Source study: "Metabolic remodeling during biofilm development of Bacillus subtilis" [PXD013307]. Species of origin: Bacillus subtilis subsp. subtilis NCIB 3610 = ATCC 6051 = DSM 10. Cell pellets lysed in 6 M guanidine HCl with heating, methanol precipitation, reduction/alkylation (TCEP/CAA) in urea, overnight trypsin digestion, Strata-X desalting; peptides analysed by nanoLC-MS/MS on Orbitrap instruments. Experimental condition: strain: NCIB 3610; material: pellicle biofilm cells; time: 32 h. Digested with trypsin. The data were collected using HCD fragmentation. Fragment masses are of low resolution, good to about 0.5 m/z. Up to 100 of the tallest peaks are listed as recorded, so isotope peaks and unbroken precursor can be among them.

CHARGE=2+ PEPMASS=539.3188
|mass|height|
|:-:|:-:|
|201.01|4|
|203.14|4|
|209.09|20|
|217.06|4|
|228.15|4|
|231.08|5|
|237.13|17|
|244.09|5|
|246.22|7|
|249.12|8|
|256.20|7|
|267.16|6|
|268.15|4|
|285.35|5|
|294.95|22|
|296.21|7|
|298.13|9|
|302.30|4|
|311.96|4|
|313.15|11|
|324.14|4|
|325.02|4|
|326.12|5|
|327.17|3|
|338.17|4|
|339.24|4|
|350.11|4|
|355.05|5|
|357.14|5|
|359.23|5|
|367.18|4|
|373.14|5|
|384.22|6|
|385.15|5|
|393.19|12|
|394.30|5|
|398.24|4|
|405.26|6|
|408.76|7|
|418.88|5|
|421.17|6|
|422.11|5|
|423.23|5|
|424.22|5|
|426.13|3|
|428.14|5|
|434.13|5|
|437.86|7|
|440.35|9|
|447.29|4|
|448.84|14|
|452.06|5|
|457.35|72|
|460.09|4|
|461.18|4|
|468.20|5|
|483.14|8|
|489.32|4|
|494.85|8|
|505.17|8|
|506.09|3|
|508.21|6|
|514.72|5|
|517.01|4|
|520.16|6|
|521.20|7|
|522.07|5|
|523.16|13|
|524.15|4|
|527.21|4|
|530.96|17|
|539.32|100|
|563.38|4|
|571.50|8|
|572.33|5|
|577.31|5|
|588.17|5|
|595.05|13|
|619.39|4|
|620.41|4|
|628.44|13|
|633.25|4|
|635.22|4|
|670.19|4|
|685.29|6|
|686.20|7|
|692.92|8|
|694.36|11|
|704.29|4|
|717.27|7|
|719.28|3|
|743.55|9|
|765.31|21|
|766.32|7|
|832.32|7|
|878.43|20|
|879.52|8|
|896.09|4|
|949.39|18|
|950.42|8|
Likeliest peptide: KAIAVSDFVK
Assignment confidence: 99%
Theoretical neutral mass: 1076.6230 Da; Intensity explained: 30%; Backbone bonds with an ion: 8 of 9; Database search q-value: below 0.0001; Species: Bacillus subtilis; Order taken from the database: V9-K10
Peak assignments:
  246.22 y(2)+
  296.21 b(3)-NH3+
  298.13 y(5)++
  313.15 b(3)+
  367.18 b(4)-NH3+
  384.22 b(4)+
  393.19 y(3)+
  457.35 b(9)-H2O++
  483.14 b(5)+
  508.21 y(4)+
  577.31 y(5)-H2O+
  685.29 b(7)+
  694.36 y(6)+
  765.31 y(7)+
  766.32 y(7)+ isotope
  832.32 b(8)+
  878.43 y(8)+
  879.52 y(8)+ isotope
  949.39 y(9)+
  950.42 y(9)+ isotope